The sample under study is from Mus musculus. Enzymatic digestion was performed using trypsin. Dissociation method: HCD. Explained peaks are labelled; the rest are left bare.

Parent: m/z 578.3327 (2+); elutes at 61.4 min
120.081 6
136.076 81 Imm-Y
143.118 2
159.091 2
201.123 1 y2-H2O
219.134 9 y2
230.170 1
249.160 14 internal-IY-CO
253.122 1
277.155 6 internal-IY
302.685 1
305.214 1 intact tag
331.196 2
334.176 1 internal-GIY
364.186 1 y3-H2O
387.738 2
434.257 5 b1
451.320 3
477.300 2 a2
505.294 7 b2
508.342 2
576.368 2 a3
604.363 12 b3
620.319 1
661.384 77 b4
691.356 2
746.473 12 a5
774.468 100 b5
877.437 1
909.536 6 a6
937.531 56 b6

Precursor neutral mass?
In daltons, 1154.651, from (m/z − 1.00728) × 2.

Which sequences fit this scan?
[+304.2071]-EAVGIYIS, 99%

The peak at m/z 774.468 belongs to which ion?
The ion b5 accounts for m/z 774.468: the first 5 residues (EAVGI), charge 1+.

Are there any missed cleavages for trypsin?
No, none.

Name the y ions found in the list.
y2.

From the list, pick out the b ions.
b1, b2, b3, b4, b5 and b6.